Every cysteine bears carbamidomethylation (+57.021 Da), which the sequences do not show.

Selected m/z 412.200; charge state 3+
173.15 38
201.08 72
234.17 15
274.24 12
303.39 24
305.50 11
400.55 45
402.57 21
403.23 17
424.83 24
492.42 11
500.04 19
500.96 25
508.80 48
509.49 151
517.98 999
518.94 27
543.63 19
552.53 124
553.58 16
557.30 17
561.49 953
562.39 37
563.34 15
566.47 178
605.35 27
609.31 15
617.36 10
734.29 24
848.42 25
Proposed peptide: ISWNESFHSK
ID confidence: 0.99
PTMs: none
Theoretical neutral mass: 1233.5778 Da
Intensity explained: 78%
Cleavages seen: 5 of 9
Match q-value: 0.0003
Residues the ladder does not order: S6-K10
What each peak is: 517.98 y8^2+ or y4, 561.49 y9^2+, 552.53 y9-H2O^2+ or y9-NH3^2+, 201.08 b2, 508.80 y8-H2O^2+, 173.15 a2, 605.35 y5, 848.42 y7, 303.39 y5^2+, 734.29 y6, 424.83 y7^2+

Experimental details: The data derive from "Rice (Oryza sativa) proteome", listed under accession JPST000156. The sample was obtained from Oryza sativa. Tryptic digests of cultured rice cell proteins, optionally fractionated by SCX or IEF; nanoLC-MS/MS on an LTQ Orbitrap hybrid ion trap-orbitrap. Sample conditions: material: undifferentiated cultured cells; extract: tryptic digest. Enzymatic digestion was performed using trypsin. Note that the instrument was LTQ Orbitrap. Fragment m/z values are accurate only to about 0.5.